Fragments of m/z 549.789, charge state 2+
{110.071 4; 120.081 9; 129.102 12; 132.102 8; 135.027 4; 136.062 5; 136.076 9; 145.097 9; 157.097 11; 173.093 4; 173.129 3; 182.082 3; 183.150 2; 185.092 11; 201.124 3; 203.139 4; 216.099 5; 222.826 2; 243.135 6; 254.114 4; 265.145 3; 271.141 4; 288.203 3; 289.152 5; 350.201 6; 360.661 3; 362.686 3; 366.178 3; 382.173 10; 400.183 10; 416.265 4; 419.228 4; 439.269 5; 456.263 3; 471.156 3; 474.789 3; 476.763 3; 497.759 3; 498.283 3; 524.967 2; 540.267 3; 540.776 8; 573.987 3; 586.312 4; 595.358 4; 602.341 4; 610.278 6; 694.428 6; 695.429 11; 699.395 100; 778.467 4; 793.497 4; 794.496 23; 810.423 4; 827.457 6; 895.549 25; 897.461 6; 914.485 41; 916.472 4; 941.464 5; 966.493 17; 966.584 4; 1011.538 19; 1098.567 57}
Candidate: SPSQPWQRL
Probability: 0.99
Lower-ranked matches: n/a
Modified residues: none; Molecular formula: C49H75N15O14; Theoretical neutral mass: 1097.5618 Da
Annotated peaks: y1 132.102; a2 157.097; b2 185.092; SQ internal 216.099; b3-H2O 254.114; y2 288.203; y5(2+) 350.201; b4-H2O 382.173; b4 400.183; y3 416.265; y8-NH3(2+) 497.759; y4 602.341; y5 699.395; y6-NH3 810.423; y6 827.457; y7-NH3 897.461; y7 914.485; y8 1011.538; parent 1098.567

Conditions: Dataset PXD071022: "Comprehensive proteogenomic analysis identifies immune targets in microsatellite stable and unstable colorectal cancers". Material from Homo sapiens was analysed. Note that the peptides were measured with no protease digestion. MS used: Orbitrap Ascend.